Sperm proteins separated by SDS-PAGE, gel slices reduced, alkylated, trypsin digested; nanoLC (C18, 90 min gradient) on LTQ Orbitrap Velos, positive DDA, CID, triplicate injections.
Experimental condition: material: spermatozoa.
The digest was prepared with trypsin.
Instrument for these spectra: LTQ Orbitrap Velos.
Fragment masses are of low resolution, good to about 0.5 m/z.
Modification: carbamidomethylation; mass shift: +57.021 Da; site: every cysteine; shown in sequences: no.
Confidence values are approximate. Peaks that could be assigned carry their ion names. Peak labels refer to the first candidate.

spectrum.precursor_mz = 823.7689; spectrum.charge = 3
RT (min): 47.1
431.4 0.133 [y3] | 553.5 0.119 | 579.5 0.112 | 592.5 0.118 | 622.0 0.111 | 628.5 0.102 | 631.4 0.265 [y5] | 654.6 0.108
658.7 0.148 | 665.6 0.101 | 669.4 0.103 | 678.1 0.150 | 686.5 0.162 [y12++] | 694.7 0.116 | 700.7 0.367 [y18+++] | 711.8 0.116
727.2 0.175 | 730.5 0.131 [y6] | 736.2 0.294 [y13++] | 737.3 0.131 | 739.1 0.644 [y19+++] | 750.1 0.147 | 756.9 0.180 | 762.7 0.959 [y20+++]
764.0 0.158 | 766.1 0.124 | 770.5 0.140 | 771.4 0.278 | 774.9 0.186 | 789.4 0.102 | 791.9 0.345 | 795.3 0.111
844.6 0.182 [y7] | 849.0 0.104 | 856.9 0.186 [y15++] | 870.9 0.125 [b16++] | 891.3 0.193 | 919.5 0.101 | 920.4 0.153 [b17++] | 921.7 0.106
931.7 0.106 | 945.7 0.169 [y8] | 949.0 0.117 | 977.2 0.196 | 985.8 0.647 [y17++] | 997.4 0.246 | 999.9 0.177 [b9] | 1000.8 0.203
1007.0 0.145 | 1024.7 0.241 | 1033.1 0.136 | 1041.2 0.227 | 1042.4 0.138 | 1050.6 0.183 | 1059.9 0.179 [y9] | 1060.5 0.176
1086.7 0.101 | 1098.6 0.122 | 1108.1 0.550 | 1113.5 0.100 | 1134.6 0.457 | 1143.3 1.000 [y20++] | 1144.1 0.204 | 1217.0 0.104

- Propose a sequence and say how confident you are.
  AIADEEELKVQAINTNVAEKQR
Assignment confidence: very high

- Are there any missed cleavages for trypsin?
  2 skipped, after K9 and K20.